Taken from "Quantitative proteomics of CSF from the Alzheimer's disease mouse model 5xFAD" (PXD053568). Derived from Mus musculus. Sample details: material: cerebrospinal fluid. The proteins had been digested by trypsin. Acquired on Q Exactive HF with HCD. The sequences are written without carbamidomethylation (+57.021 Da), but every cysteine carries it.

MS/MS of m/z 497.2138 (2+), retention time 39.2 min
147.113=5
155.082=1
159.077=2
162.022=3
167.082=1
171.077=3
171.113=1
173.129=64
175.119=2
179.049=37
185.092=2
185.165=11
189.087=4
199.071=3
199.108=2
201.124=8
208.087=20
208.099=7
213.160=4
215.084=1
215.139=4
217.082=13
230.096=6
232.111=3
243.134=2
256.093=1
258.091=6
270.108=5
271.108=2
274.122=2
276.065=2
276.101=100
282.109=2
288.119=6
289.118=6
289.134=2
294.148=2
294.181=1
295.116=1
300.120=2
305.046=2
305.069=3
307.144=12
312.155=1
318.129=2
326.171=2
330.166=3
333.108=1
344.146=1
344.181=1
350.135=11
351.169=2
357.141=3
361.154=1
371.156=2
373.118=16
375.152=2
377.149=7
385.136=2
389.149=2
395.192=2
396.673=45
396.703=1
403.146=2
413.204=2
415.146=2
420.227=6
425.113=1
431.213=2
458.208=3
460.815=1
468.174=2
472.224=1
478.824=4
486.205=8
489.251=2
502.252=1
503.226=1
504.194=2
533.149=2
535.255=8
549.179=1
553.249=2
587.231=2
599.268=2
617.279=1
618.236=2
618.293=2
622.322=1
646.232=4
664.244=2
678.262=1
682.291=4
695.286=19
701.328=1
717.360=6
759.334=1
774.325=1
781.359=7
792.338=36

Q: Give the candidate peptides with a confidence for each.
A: TDASELTPC (firm, 99%)

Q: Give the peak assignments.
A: 179.049 y1 | 189.087 a2 | 199.071 b2-H2O | 217.082 b2 | 258.091 y2-H2O | 270.108 b3-H2O | 276.101 y2 | 288.119 b3 | 312.155 internal-SEL-H2O | 326.171 internal-ELT-H2O | 330.166 internal-SEL | 344.181 internal-ELT | 357.141 b4-H2O | 375.152 b4 | 377.149 y3 | 403.146 internal-DASE | 431.213 internal-SELT | 472.224 y4-H2O | 504.194 b5 | 599.268 b6-H2O | 617.279 b6 | 759.334 y7-H2O

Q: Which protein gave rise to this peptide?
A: Beta-2-glycoprotein 1 (Apoh, Q01339), residues 337 to 345; it is shared, with other genes numbering 1.